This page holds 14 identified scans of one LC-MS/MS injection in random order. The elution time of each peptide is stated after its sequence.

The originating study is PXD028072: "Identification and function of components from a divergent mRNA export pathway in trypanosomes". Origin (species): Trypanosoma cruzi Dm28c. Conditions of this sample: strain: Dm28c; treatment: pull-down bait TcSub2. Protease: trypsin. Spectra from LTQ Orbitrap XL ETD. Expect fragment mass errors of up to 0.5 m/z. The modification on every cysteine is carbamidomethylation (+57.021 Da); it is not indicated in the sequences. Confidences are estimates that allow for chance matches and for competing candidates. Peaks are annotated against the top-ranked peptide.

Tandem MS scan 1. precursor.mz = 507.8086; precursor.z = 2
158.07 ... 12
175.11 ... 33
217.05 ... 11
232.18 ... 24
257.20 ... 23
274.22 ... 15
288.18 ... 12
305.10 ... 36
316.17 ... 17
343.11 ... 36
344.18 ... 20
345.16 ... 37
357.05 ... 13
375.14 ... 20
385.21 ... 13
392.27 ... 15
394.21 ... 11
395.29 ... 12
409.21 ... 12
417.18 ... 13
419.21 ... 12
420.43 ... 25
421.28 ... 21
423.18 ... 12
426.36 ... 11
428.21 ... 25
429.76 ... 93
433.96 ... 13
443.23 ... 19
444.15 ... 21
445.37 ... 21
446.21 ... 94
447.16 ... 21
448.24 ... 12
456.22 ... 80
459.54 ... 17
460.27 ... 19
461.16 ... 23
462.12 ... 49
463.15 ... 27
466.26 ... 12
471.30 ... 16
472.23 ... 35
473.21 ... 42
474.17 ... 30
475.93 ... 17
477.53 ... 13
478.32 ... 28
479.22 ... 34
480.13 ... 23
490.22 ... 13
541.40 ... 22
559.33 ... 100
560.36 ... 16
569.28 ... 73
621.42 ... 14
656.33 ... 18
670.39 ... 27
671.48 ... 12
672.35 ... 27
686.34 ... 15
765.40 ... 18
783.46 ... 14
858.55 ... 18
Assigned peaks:
175.11: y1+
232.18: y2+
345.16: y3+
446.21: y4+
559.33: y5+
672.35: y6+
858.55: y7+
429.76: y7++
479.22: y8++
343.11: b3+
456.22: b4+
569.28: b5+
670.39: b6+
783.46: b7+
158.07: y1-NH3+
765.40: b7-H2O+
428.21: y4-H2O+ or a4+
447.16: y4+ iso1
560.36: y5+ iso1
671.48: b6+ iso1
Leading candidate: GVWLLTLGR
Est. probability: 99%
Could also be: none
RT (min): 64.2

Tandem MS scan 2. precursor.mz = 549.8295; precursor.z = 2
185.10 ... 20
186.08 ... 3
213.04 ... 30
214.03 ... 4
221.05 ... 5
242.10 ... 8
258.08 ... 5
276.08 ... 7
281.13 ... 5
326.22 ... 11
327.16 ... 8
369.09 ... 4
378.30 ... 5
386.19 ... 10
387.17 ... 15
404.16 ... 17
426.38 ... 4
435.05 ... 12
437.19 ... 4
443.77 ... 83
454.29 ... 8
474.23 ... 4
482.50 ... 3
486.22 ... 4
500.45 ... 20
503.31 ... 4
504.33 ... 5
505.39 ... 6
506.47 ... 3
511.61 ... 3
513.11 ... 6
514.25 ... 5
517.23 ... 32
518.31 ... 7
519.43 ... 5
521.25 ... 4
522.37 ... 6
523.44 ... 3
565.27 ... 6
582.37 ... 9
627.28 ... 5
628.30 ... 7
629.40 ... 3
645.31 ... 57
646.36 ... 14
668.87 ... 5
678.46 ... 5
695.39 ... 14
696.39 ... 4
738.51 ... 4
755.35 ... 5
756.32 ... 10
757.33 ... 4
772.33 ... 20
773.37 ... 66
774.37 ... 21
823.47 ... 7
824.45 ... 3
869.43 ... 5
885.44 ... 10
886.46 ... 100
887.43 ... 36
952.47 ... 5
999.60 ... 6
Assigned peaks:
276.08: y2+
404.16: y3+
517.23: y4+
645.31: y5+
773.37: y6+
886.46: y7+
443.77: y7++
999.60: y8+
500.45: y8++
213.04: b2+
326.22: b3+
454.29: b4+
582.37: b5+
695.39: b6+
823.47: b7+
952.47: b8+
258.08: y2-H2O+
386.19: y3-H2O+
627.28: y5-H2O+
628.30: y5-NH3+
755.35: y6-H2O+
756.32: y6-NH3+
869.43: y7-NH3+
437.19: b4-NH3+
565.27: b5-NH3+
678.46: b6-NH3+
185.10: a2+
387.17: y3-NH3+ or y6++
518.31: y4+ iso1
629.40: y5-NH3+ iso1
646.36: y5+ iso1
696.39: b6+ iso1
757.33: y6-NH3+ iso1
774.37: y6+ iso1
824.45: b7+ iso1
887.43: y7+ iso1
Leading candidate: VLLQQLQEK
Est. probability: 99%
Could also be: none
RT (min): 42.5

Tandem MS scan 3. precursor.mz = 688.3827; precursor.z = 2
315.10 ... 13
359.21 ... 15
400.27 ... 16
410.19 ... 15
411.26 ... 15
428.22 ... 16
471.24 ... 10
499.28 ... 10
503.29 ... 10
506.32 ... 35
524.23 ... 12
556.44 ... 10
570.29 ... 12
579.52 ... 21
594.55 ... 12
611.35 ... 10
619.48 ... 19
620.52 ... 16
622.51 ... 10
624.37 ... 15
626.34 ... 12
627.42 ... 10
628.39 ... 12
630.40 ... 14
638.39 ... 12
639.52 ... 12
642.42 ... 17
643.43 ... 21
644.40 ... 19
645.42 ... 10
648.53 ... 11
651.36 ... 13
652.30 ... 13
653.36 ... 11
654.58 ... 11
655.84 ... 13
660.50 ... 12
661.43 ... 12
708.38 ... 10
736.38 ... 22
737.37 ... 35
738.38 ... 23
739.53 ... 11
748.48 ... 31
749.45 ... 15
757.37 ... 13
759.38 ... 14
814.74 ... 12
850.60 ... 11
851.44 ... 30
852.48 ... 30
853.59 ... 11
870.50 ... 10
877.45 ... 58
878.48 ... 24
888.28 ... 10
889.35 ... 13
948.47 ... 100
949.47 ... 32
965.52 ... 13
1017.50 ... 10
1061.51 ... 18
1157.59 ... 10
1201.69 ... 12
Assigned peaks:
359.21: y3+
506.32: y4+
619.48: y5+
748.48: y6+
877.45: y7+
948.47: y8+
1061.51: y9+
315.10: b3+
428.22: b4+
499.28: b5+
628.39: b6+
757.37: b7+
870.50: b8+
1017.50: b9+
1201.69: b11+
1157.59: y10-H2O+
410.19: b4-H2O+
411.26: b4-NH3+
852.48: b8-H2O+
400.27: a4+
471.24: a5+
749.45: y6+ iso1
853.59: b8-H2O+ iso1
878.48: y7+ iso1
949.47: y8+ iso1
Leading candidate: ISNIAEEIFALR
Est. probability: 99%
Could also be: none
RT (min): 67.2

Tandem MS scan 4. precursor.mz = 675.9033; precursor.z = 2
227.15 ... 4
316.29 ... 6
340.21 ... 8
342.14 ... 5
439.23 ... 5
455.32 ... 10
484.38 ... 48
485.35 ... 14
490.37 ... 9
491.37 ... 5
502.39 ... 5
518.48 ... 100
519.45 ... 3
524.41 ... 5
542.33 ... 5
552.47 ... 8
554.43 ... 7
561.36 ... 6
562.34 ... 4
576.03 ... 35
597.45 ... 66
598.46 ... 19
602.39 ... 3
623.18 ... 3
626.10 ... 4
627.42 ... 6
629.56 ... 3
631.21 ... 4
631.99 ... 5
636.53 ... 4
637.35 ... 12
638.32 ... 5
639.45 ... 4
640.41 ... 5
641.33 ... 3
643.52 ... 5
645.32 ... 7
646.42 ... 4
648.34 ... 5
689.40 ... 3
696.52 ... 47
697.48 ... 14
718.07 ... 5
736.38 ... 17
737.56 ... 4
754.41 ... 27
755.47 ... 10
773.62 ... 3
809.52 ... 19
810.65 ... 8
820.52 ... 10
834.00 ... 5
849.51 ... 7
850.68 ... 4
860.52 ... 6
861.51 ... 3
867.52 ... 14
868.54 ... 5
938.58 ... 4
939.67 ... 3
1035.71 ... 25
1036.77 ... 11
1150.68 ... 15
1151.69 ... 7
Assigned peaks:
484.38: y4+
597.45: y5+
696.52: y6+
809.52: y7+
938.58: y8+
1035.71: y9+
518.48: y9++
1150.68: y10+
576.03: y10++
316.29: b3+
542.33: b5+
754.41: b7+
867.52: b8+
524.41: b5-H2O+
637.35: b6-H2O+
736.38: b7-H2O+
849.51: b8-H2O+
485.35: y4+ iso1
598.46: y5+ iso1
638.32: b6-H2O+ iso1
697.48: y6+ iso1
737.56: b7-H2O+ iso1
755.47: b7+ iso1
810.65: y7+ iso1
850.68: b8-H2O+ iso1
868.54: b8+ iso1
1036.77: y9+ iso1
1151.69: y10+ iso1
Leading candidate: SIDPELVLPLVR
Est. probability: 99%
Could also be: none
RT (min): 66.4

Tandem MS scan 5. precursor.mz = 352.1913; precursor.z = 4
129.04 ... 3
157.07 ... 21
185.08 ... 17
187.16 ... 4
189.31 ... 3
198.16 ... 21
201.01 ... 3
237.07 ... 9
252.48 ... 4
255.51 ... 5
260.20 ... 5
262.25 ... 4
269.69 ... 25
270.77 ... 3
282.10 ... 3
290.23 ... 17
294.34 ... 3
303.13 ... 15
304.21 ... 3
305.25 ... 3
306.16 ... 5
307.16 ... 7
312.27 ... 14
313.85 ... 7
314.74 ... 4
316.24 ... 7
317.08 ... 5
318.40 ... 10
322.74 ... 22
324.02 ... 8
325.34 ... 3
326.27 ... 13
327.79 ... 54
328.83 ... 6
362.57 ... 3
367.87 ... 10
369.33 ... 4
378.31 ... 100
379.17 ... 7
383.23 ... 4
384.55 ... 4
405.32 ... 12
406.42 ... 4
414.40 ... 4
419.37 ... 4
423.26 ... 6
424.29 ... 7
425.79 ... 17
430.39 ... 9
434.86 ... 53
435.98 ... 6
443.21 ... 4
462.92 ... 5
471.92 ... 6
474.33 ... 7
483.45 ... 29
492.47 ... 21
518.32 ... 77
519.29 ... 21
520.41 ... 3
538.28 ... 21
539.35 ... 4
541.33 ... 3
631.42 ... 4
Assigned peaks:
541.33: y4+
327.79: y5++
378.31: y6++
434.86: y7++
290.23: y7+++
492.47: y8++
237.07: b2+
324.02: b3+
423.26: b4+
538.28: b5+
269.69: b5++
326.27: b6++
367.87: b7-H2O++
539.35: b5+ iso1
Leading candidate: VHSVDLTLQHEK
Est. probability: 99%
Could also be: none
RT (min): 31.2

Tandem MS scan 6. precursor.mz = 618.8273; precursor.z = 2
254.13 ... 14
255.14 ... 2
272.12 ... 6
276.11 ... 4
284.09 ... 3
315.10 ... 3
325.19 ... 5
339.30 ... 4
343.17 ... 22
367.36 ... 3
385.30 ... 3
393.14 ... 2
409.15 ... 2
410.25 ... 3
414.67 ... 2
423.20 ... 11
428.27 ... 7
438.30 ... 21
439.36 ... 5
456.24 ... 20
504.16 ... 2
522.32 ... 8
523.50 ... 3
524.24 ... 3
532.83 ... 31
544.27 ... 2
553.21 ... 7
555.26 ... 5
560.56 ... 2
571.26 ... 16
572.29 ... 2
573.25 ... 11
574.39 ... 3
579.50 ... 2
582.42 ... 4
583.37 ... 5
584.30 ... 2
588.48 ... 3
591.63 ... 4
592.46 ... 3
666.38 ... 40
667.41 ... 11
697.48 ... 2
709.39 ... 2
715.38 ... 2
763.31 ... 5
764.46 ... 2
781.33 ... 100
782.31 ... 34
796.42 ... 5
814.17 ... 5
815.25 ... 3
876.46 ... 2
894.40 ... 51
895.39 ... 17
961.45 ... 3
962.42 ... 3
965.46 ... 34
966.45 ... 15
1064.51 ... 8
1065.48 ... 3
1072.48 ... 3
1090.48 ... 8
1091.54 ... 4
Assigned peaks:
276.11: y2+
423.20: y3+
522.32: y4+
666.38: y6+
781.33: y7+
894.40: y8+
965.46: y9+
1064.51: y10+
532.83: y10++
272.12: b3+
343.17: b4+
456.24: b5+
571.26: b6+
715.38: b8+
961.45: b10+
1090.48: b11+
504.16: y4-H2O+
763.31: y7-H2O+
876.46: y8-H2O+
254.13: b3-H2O+
325.19: b4-H2O+
438.30: b5-H2O+
553.21: b6-H2O+
796.42: b9-H2O+
1072.48: b11-H2O+
315.10: a4+
428.27: a5+
439.36: b5-H2O+ iso1
523.50: y4+ iso1
572.29: b6+ iso1
667.41: y6+ iso1
764.46: y7-H2O+ iso1
782.31: y7+ iso1
895.39: y8+ iso1
966.45: y9+ iso1
1065.48: y10+ iso1
1091.54: b11+ iso1
Leading candidate: ATVAIDGSVFEK
Est. probability: 99%
Could also be: none
RT (min): 48.2

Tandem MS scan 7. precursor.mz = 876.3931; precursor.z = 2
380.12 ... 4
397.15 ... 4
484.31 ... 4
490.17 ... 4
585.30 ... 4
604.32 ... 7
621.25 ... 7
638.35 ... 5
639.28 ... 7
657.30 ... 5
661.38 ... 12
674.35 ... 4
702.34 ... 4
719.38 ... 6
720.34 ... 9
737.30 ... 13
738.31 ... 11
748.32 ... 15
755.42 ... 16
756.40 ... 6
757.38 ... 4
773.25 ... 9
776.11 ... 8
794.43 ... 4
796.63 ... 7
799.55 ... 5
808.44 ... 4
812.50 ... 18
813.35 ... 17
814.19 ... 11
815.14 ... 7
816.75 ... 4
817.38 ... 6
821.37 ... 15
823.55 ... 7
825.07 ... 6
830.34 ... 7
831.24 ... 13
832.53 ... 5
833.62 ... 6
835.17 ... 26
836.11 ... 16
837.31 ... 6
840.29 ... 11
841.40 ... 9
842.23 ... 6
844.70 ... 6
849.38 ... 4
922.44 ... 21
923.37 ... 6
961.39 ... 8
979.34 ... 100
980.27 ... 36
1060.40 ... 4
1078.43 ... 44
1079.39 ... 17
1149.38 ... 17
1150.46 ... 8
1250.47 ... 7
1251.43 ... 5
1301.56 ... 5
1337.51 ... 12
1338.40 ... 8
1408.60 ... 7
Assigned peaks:
490.17: y6+
604.32: y8+
661.38: y9+
748.32: y10+
835.17: y11+
922.44: y12+
979.34: y13+
1078.43: y14+
1149.38: y15+
1250.47: y16+
1337.51: y17+
1408.60: y18+
674.35: b8+
773.25: b9+
830.34: b10+
817.38: y11-H2O+
961.39: y13-H2O+
1060.40: y14-H2O+
397.15: b5-H2O+
484.31: b6-H2O+
585.30: b7-H2O+
657.30: b8-NH3+
812.50: b10-H2O+
1301.56: b17-H2O+
755.42: b9-H2O+ or y19++
836.11: y11+ iso1
923.37: y12+ iso1
980.27: y13+ iso1
1079.39: y14+ iso1
1150.46: y15+ iso1
1251.43: y16+ iso1
1338.40: y17+ iso1
Leading candidate: GNATASTAVGSSSGGGGGGDGK
Est. probability: 99%
Could also be: none
RT (min): 23.8

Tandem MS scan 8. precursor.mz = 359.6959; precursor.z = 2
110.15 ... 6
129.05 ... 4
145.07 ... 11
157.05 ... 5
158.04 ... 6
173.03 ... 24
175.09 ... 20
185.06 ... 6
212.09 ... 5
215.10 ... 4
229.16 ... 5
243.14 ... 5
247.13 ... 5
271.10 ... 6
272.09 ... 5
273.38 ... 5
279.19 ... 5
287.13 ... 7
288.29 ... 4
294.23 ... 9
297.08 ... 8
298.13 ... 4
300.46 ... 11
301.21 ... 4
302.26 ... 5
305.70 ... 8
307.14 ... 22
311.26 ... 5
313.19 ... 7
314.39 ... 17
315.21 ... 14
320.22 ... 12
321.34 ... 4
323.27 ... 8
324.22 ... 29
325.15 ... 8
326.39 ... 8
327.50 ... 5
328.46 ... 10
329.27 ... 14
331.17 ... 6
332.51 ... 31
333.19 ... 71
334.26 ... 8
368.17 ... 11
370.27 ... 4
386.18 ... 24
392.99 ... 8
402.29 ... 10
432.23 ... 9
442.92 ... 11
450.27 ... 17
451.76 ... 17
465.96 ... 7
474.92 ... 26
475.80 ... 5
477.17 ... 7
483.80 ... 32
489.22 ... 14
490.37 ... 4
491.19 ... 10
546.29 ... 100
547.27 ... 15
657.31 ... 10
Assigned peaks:
175.09: y1+
333.19: y3+
432.23: y4+
489.22: y5+
546.29: y6+
324.22: y7++
173.03: b2+
287.13: b4+
386.18: b5+
157.05: y1-H2O+
158.04: y1-NH3+
212.09: b3-H2O+
368.17: b5-H2O+
145.07: a2+
490.37: y5+ iso1
547.27: y6+ iso1
Leading candidate: ATGGVGTR
Est. probability: 99%
Could also be: none
RT (min): 18.6

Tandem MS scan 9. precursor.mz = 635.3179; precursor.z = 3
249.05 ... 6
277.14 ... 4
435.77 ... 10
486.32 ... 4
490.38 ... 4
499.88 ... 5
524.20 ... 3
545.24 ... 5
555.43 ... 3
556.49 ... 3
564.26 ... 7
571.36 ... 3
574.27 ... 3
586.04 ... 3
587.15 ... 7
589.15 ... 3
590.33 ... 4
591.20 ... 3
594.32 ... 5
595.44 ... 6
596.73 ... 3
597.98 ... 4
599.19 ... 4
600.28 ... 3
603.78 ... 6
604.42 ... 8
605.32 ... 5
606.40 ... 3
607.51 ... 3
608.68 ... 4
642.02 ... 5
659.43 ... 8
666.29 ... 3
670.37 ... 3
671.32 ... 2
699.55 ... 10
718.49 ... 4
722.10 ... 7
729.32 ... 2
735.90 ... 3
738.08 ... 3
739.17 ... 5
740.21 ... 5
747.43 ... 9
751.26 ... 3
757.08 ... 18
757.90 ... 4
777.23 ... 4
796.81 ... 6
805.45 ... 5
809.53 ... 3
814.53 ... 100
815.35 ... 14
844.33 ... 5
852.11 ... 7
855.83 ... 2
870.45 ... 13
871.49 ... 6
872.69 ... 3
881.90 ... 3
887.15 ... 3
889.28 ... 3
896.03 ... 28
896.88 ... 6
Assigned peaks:
486.32: y4+
870.45: y8+
435.77: y8++
699.55: y13++
757.08: y14++
814.53: y15++
896.03: y16++
277.14: b2+
871.49: y8+ iso1
Leading candidate: IYDDDGNLKPGETTLPR
Est. probability: 99%
Could also be: none
RT (min): 41.3

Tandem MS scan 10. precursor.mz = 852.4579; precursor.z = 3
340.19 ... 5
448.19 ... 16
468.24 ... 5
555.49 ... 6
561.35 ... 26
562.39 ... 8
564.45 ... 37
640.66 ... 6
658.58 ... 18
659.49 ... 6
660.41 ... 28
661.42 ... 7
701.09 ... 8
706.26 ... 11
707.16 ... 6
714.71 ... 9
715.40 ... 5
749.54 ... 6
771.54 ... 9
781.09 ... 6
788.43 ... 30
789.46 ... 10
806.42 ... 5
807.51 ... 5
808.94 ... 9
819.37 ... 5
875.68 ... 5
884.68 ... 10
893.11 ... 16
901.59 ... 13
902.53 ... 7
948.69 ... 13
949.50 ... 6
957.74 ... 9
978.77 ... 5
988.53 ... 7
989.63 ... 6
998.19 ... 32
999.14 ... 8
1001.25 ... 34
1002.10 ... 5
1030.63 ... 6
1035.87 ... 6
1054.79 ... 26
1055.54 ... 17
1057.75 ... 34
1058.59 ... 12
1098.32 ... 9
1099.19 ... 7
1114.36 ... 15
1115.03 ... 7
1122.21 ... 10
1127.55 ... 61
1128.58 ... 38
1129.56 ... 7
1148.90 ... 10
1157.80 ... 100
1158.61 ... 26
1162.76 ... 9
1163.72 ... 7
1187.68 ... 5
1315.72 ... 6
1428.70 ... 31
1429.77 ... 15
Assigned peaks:
448.19: y4+
561.35: y5+
660.41: y6+
788.43: y7+
901.59: y8+
1030.63: y9+
1127.55: y10+
564.45: y10++
749.54: y13++
893.11: y16++
957.74: y17++
1001.25: y18++
1057.75: y19++
1114.36: y20++
1157.80: y21++
555.49: b5+
771.54: b7+
1315.72: b12+
658.58: b12++
1428.70: b13+
714.71: b13++
884.68: b16++
998.19: b18++
1054.79: b19++
1098.32: b20++
1162.76: b21++
875.68: b16-H2O++
948.69: b17++ or y17-H2O++
562.39: y5+ iso1
661.42: y6+ iso1
789.46: y7+ iso1
902.53: y8+ iso1
1128.58: y10+ iso1
1429.77: b13+ iso1
Leading candidate: IQSILSETGEKELPELQVLSEGR
Est. probability: 99%
Could also be: none
RT (min): 60.7

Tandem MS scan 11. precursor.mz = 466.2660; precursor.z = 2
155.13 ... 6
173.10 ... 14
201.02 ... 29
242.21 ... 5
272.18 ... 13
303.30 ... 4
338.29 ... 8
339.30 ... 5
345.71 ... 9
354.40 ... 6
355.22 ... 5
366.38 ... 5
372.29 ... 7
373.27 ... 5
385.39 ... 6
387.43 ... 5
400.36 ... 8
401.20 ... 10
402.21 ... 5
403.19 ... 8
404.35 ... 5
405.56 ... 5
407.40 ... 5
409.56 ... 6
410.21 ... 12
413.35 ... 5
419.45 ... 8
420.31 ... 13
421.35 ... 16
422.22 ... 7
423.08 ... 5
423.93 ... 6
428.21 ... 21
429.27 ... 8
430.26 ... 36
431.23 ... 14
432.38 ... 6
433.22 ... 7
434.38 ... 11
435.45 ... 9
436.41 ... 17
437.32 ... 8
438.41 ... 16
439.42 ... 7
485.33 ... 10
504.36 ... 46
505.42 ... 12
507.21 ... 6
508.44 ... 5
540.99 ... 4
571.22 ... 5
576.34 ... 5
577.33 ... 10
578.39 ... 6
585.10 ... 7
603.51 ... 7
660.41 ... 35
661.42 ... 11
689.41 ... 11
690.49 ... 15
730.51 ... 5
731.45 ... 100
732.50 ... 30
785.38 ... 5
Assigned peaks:
407.40: y3+
504.36: y4+
603.51: y5+
660.41: y6+
731.45: y7+
201.02: b2+
272.18: b3+
428.21: b5+
785.38: b8+
242.21: y2-H2O+
410.21: b5-H2O+
507.21: b6-H2O+
173.10: a2+
429.27: b5+ iso1
505.42: y4+ iso1
661.42: y6+ iso1
732.50: y7+ iso1
Leading candidate: AEAGVPFLK
Est. probability: 99%
Could also be: none
RT (min): 48.7

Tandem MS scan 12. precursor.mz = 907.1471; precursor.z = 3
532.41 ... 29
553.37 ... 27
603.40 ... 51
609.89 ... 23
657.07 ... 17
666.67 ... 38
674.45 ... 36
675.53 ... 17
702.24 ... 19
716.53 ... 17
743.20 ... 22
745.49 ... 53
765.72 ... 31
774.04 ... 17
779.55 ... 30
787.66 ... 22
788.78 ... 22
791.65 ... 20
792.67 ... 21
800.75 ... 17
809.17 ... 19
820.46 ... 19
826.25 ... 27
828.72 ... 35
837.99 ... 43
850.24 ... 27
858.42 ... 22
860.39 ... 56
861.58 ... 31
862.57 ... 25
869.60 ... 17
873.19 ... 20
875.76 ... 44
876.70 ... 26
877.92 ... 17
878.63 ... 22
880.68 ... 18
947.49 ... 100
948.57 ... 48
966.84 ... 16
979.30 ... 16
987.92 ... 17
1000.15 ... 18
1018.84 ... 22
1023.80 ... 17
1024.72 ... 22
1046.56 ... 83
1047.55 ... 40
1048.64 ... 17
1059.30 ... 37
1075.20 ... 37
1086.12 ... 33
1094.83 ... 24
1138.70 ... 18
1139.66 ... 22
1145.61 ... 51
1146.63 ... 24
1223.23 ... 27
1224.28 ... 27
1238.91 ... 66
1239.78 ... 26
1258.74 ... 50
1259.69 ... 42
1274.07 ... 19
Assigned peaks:
532.41: y6+
603.40: y7+
674.45: y8+
745.49: y9+
860.39: y10+
947.49: y11+
1046.56: y12+
1145.61: y13+
1018.84: y21++
1075.20: y22++
1139.66: y23++
1238.91: y25++
1023.80: b20++
1059.30: b21++
1094.83: b22++
1223.23: b25++
1258.74: y14+ or b26++
675.53: y8+ iso1
861.58: y10+ iso1
948.57: y11+ iso1
1047.55: y12+ iso1
1146.63: y13+ iso1
Leading candidate: TAAPTELNDNIHALLVVSDAAASAVAGK
Est. probability: 99%
Could also be: none
RT (min): 70.5

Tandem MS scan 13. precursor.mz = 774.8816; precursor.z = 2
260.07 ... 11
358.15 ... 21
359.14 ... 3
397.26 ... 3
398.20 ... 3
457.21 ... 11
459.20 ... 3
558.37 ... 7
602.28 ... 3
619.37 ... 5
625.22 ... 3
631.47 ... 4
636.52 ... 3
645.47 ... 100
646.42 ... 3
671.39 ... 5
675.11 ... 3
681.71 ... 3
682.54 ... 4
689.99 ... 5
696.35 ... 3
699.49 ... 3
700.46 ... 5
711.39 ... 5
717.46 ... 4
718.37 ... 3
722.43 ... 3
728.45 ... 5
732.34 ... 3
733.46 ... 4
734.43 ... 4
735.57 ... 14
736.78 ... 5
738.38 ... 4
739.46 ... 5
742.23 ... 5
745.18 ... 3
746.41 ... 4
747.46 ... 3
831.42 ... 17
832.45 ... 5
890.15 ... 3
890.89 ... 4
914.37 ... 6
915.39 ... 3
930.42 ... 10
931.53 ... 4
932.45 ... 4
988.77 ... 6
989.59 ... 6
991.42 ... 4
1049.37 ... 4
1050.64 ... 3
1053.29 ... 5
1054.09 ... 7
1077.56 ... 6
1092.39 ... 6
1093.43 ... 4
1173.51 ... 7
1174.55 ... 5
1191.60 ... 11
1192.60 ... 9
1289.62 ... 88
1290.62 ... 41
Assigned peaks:
358.15: y3+
457.21: y4+
558.37: y5+
671.39: y6+
831.42: y7+
930.42: y8+
1077.56: y9+
1192.60: y10+
1289.62: y11+
645.47: y11++
260.07: b2+
619.37: b5+
991.42: b8+
1092.39: b9+
1191.60: b10+
602.28: b5-NH3+
1173.51: b10-H2O+
359.14: y3+ iso1
832.45: y7+ iso1
931.53: y8+ iso1
1093.43: b9+ iso1
1290.62: y11+ iso1
Leading candidate: MQPDFVCLTVPNK
Est. probability: 99%
Could also be: none
RT (min): 55.2

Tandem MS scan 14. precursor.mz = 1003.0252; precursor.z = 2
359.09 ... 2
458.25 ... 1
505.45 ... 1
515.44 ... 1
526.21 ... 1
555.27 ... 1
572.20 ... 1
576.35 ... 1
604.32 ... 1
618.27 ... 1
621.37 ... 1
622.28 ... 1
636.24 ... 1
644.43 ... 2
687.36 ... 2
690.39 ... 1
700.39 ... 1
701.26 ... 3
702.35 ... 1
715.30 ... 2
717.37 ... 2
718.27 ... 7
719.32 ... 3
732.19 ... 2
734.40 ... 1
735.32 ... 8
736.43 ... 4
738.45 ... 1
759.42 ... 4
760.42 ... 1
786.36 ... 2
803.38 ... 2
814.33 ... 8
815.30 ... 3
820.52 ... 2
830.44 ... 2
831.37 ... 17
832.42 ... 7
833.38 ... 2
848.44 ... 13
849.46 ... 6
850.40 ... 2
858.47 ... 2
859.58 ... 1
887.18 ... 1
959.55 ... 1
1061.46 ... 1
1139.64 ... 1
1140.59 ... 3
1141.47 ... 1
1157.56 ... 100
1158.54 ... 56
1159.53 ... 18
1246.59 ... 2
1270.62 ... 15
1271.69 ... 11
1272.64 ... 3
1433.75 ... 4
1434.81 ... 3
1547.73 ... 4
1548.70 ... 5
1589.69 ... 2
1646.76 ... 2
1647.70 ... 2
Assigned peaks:
759.42: y6+
858.47: y7+
1157.56: y10+
1270.62: y11+
1433.75: y12+
1547.73: y13+
1646.76: y14+
359.09: b3+
735.32: b6+
848.44: b7+
1246.59: b11+
1140.59: y10-NH3+
718.27: b6-NH3+
830.44: b7-H2O+
831.37: b7-NH3+
719.32: b6-NH3+ iso1
736.43: b6+ iso1
760.42: y6+ iso1
832.42: b7-NH3+ iso1
849.46: b7+ iso1
859.58: y7+ iso1
1141.47: y10-NH3+ iso1
1158.54: y10+ iso1
1271.69: y11+ iso1
1434.81: y12+ iso1
1548.70: y13+ iso1
1647.70: y14+ iso1
Leading candidate: NLMVNYIPTTVDEVQLR
Est. probability: 99%
Could also be: none
RT (min): 63.4